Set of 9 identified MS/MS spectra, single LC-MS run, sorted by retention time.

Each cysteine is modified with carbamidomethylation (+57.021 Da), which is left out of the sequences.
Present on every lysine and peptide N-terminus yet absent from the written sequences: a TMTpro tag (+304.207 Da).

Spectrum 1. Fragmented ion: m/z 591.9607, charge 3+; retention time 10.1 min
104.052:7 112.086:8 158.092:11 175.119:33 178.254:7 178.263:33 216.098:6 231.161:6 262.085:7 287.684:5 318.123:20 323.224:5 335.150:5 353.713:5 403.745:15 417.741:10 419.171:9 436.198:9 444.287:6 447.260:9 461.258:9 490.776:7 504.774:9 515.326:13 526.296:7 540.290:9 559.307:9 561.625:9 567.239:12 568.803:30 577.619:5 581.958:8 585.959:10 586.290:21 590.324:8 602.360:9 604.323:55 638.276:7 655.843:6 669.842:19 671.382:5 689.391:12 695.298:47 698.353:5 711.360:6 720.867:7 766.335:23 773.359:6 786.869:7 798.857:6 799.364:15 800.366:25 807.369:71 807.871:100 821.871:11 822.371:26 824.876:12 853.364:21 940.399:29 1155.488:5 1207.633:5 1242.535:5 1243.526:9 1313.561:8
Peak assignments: 175.12 [y1], 335.15 [y2], 436.20 [y3], 567.24 [y4], 638.28 [y5], 695.30 [y6], 766.34 [y7], 853.36 [y8], 940.40 [y9], 1155.49 [y11], 1313.56 [y13], 231.16 [b1^2], 353.71 [b4^2], 417.74 [b5^2], 461.26 [b6^2], 504.77 [b7^2], 540.29 [b8^2], 568.80 [b9^2], 1207.63 [b10], 604.32 [b10^2], 669.84 [b11^2], 158.09 [y1-17], 318.12 [y2-17], 419.17 [y3-17], 515.33 [b2-17], 602.36 [b3-17], 689.39 [b4-17], 711.36 [b12-18^2], 585.96 [precursor-18^3], 586.29 [precursor-17^3], 216.10 [internal SQ], 262.09 [internal TC], 104.05 [imm(M)], 112.09 [imm(R-17)]
Possible identities:
* RASSQSSAGAMTCR	0.99
PTMs: only the fixed ones
Precursor mass error: +1.1 ppm
Order not fixed by the main ion series: A2-S3

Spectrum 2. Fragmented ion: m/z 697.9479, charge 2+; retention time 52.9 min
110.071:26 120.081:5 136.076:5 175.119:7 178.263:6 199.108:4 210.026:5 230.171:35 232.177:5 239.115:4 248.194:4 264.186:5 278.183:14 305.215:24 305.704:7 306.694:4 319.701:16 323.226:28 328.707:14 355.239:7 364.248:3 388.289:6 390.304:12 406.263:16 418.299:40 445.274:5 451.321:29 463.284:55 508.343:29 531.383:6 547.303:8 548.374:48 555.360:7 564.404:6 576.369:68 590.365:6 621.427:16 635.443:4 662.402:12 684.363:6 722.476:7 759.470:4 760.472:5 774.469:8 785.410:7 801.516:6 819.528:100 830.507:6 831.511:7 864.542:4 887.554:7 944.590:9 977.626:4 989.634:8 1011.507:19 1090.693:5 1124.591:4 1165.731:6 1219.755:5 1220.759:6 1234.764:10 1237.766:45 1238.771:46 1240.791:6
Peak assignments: 451.32 [y1], 508.34 [y2], 621.43 [y3], 722.48 [y4], 819.53 [y5], 989.63 [y7], 406.26 [b1], 463.28 [b2], 576.37 [b3], 774.47 [b5], 887.55 [b6], 801.52 [y5-18], 445.27 [b2-18], 548.37 [a3], 199.11 [internal PT], 305.22 [intact tag]
Possible identities:
* TGIPTLGK	0.99
PTMs: only the fixed ones
Precursor mass error: +1.6 ppm
Order not fixed by the main ion series: none

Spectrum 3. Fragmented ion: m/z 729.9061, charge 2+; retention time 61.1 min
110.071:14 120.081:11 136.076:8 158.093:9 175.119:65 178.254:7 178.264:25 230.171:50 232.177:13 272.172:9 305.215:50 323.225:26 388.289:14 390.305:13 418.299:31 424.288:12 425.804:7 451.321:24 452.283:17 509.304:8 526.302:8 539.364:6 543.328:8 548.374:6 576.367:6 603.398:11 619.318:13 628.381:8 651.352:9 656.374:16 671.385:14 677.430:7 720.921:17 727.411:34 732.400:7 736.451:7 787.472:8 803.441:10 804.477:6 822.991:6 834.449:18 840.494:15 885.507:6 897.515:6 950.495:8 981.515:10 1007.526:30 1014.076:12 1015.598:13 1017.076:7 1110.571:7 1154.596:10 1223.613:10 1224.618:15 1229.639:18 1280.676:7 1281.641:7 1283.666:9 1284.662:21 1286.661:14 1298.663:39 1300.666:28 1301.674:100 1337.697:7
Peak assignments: 175.12 [y1], 619.32 [y6], 732.40 [y7], 803.44 [y8], 1007.53 [y10], 452.28 [b1], 509.30 [b2], 656.37 [b3], 727.41 [b4], 840.49 [b5], 897.52 [b6], 158.09 [y1-17], 424.29 [a1], 628.38 [a3], 120.08 [imm(F)], 305.22 [intact tag]
Possible identities:
* FGFAIGSQTAR	0.99
PTMs: only the fixed ones
Precursor mass error: +1.7 ppm
Order not fixed by the main ion series: S7-A10
Likely also present: LKINQFYGAPTAVR, charge 3, m/z 729.44; its peaks: 543.33 [y5], 671.39 [y7], 834.45 [y8], 981.52 [y9], 1223.61 [y11]

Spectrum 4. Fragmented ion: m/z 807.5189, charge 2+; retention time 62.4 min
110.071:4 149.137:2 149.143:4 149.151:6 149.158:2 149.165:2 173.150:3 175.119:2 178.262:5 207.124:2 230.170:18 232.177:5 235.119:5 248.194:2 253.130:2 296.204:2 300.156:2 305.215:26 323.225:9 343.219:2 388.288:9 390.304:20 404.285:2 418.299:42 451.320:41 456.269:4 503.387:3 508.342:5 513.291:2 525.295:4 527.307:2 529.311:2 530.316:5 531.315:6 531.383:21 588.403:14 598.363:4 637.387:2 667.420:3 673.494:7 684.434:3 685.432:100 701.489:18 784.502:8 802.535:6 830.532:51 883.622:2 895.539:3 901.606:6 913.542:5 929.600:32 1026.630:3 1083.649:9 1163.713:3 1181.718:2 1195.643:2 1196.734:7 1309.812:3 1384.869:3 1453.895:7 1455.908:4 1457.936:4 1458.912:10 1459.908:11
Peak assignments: 451.32 [y1], 685.43 [y3], 784.50 [y4], 913.54 [y5], 1026.63 [y6], 1083.65 [y7], 1196.73 [y8], 418.30 [b1], 531.38 [b2], 588.40 [b3], 701.49 [b4], 830.53 [b5], 929.60 [b6], 1163.71 [b8], 667.42 [y3-18], 895.54 [y5-18], 390.30 [a1], 503.39 [a2], 673.49 [a4], 802.54 [a5], 901.61 [a6], 207.12 [internal PH-28], 235.12 [internal PH], 300.16 [internal GIE], 110.07 [imm(H)], 305.22 [intact tag]
Possible identities:
* LIGIEVPHK	0.99
PTMs: only the fixed ones
Precursor mass error: +4.4 ppm
Order not fixed by the main ion series: P7-H8

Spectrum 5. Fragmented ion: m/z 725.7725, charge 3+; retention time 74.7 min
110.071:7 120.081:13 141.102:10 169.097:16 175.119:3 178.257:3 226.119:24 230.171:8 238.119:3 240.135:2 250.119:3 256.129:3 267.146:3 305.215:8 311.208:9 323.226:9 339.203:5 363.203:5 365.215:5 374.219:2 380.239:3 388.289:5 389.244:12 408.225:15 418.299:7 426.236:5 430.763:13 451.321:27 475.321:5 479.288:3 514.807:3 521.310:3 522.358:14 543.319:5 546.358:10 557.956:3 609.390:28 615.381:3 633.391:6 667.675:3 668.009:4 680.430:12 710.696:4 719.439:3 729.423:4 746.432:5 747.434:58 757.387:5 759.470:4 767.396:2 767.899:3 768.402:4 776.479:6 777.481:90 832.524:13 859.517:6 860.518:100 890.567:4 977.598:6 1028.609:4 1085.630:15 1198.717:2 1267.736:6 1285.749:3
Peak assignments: 451.32 [y1], 522.36 [y2], 609.39 [y3], 680.43 [y4], 777.48 [y5], 389.24 [y5^2], 890.57 [y6], 977.60 [y7], 418.30 [b1], 475.32 [b2], 546.36 [b3], 633.39 [b4], 747.43 [b5], 860.52 [b6], 1028.61 [b8], 1085.63 [b9], 1198.72 [b10], 1285.75 [b11], 759.47 [y5-18], 380.24 [y5-18^2], 615.38 [b4-18], 729.42 [b5-18], 1267.74 [b11-18], 719.44 [a5], 832.52 [a6], 141.10 [internal PA-28], 169.10 [internal PA], 226.12 [internal PAG], 238.12 [internal PAS-18], 256.13 [internal PAS], 339.20 [internal LPAG], 426.24 [internal PAGIS], 305.22 [intact tag]
Possible identities:
* LGASNLPAGISLPASAK	0.99
PTMs: only the fixed ones
Precursor mass error: +1.7 ppm
Order not fixed by the main ion series: P7-A8

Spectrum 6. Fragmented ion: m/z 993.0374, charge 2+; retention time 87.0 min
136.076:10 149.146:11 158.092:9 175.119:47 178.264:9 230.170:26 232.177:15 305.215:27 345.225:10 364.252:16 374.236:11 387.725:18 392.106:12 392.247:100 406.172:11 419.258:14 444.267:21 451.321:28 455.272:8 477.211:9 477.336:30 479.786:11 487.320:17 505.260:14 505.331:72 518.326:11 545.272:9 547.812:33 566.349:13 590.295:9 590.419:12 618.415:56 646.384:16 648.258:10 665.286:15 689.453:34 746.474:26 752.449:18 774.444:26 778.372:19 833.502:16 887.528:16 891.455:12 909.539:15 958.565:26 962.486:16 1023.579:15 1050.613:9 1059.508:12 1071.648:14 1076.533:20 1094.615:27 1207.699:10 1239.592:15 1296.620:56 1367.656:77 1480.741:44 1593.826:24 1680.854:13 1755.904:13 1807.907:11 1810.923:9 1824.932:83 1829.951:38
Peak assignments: 175.12 [y1], 345.23 [y3], 505.26 [y4], 665.29 [y5], 778.37 [y6], 891.46 [y7], 962.49 [y8], 1076.53 [y9], 1239.59 [y10], 1296.62 [y11], 1367.66 [y12], 1480.74 [y13], 1593.83 [y14], 392.25 [b1], 505.33 [b2], 618.42 [b3], 689.45 [b4], 746.47 [b5], 909.54 [b6], 1023.58 [b7], 1094.62 [b8], 1207.70 [b9], 158.09 [y1-17], 648.26 [y5-17], 1059.51 [y9-17], 487.32 [b2-18], 364.25 [a1], 477.34 [a2], 590.42 [a3], 392.11 [internal CCA], 406.17 [internal AGYN], 136.08 [imm(Y)], 305.22 [intact tag]
Possible identities:
* SIIAGYNAILCCAVR	0.99
PTMs: only the fixed ones
Precursor mass error: +2.2 ppm
Order not fixed by the main ion series: A13-V14

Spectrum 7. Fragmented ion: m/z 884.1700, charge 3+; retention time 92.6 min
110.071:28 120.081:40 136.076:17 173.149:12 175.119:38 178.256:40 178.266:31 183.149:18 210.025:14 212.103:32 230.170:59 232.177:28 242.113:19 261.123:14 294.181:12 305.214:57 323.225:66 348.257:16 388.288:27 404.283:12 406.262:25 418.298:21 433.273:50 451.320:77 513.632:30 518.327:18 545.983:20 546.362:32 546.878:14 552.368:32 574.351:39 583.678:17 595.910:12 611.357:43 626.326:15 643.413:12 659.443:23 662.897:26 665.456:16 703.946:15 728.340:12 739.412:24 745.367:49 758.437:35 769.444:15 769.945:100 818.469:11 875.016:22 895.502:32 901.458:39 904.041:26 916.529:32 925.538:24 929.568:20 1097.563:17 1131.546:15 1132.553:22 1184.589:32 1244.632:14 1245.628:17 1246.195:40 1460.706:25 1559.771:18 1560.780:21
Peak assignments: 175.12 [y1], 745.37 [y5], 901.46 [y7], 1131.55 [y9], 1244.63 [y10], 1460.71 [y12], 1559.77 [y13], 433.27 [b1], 546.36 [b2], 659.44 [b3], 595.91 [b5^2], 703.95 [b7^2], 904.04 [b11^2], 728.34 [y5-17], 120.08 [imm(F)], 136.08 [imm(Y)], 305.21 [intact tag], 1245.63 [y10 isotope], 1560.78 [y13 isotope]
Possible identities:
* QILKVSELTEGVPYYFR	0.90
PTMs: only the fixed ones
Precursor mass error: -5.5 ppm
Order not fixed by the main ion series: S6-E7, T9-E10, P13-F16

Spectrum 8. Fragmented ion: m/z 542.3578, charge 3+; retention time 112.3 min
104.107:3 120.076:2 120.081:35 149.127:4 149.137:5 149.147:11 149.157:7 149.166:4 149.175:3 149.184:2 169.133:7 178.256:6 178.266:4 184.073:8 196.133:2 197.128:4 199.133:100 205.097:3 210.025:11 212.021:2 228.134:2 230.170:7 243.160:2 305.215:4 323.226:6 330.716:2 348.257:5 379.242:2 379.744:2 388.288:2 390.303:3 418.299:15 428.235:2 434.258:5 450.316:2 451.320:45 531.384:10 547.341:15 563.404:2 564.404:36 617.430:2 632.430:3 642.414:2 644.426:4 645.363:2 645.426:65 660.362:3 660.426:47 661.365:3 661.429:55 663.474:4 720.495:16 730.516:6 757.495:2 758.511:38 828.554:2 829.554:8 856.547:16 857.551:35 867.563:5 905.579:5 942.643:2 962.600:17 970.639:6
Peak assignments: 451.32 [y1], 564.40 [y2], 663.47 [y3], 720.50 [y4], 867.56 [y5], 418.30 [b1], 531.38 [b2], 645.43 [b3], 758.51 [b4], 905.58 [b5], 962.60 [b6], 390.30 [a1], 617.43 [a3], 730.52 [a4], 120.08 [imm(F)], 305.22 [intact tag]
Possible identities:
* ILNIFGVIK	0.90
PTMs: only the fixed ones
Precursor mass error: -3.5 ppm
Order not fixed by the main ion series: none

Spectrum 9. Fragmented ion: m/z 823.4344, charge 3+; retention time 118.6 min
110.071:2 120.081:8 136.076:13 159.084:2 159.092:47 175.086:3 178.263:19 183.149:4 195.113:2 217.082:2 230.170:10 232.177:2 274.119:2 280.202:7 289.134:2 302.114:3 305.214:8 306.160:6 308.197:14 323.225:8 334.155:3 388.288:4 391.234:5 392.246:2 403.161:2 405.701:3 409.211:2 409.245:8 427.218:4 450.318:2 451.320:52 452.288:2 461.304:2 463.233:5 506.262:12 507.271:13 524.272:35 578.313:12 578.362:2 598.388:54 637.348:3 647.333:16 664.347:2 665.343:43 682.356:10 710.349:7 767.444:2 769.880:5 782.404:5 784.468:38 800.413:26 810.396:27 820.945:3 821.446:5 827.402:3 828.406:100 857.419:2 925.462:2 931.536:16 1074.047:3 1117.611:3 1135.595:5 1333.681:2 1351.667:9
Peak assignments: 451.32 [y1], 598.39 [y2], 784.47 [y3], 931.54 [y4], 1117.61 [y5], 1333.68 [y7], 820.95 [y10^2], 392.25 [b1], 507.27 [b2], 578.31 [b3], 665.34 [b4], 828.41 [b5], 925.46 [b6], 1135.60 [b8], 1351.67 [b10], 767.44 [y3-17], 647.33 [b4-18], 810.40 [b5-18], 637.35 [a4], 800.41 [a5], 195.11 [internal PP], 217.08 [internal TD], 274.12 [internal DW-28], 302.11 [internal DW], 306.16 [internal WF-28], 308.20 [internal PPI], 334.16 [internal WF], 403.16 [internal TDW], 409.25 [internal PPIT], 427.22 [internal PITD], 524.27 [internal PPITD], 710.35 [internal PPITDW], 120.08 [imm(F)], 136.08 [imm(Y)], 159.09 [imm(W)], 305.21 [intact tag], 821.45 [y10^2 isotope]
Possible identities:
* SDASYPPITDWFWFK	0.99
PTMs: only the fixed ones
Precursor mass error: +4.2 ppm
Order not fixed by the main ion series: P7-I8, T9-D10

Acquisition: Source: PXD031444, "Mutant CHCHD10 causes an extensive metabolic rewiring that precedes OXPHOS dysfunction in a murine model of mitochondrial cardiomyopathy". In terms of species, the sample is from Mus musculus. Sample conditions: material: heart. The proteins had been digested by trypsin. The fragmentation method was HCD, and the measurements were made on Orbitrap Fusion Lumos.